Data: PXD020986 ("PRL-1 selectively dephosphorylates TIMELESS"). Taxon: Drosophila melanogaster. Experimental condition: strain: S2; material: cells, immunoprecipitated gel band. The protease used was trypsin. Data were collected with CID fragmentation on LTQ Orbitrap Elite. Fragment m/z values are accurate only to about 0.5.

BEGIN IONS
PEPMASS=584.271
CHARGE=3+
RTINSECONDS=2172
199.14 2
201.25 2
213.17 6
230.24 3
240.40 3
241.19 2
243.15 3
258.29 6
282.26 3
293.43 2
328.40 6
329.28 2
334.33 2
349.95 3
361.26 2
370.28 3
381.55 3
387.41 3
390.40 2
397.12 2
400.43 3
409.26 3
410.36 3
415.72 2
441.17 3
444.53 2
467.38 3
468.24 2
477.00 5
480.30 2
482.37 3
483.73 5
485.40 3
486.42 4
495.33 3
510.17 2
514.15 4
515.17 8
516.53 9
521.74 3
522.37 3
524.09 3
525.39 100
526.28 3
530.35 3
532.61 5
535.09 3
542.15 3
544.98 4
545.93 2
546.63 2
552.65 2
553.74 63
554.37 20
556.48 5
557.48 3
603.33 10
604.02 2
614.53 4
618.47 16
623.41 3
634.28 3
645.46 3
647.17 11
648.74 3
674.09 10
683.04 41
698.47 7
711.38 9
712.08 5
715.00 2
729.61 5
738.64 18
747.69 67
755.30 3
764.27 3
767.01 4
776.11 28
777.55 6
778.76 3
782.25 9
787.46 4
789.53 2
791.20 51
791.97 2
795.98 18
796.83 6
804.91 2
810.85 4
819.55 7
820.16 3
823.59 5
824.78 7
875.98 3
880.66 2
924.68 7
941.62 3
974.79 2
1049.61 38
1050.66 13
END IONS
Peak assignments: 485.40 y3+, 823.59 y6+, 1049.61 y8+, 525.39 y8++, 618.47 y10++, 683.04 y11++, 747.69 y12++, 791.20 y13++, 258.29 b2+, 387.41 b3+, 603.33 b5+, 674.09 y11-H2O++, 738.64 y12-H2O++, 782.25 y13-H2O++, 516.53 b4+ or y8-H2O++, 1050.66 y8+ M+1
Best hit: (+57.02)-LSEESVPENSHYFR
Assignment confidence: 0.60
Lower-ranked matches: LSE(+57.02)ESVPENSHYFR - 0.05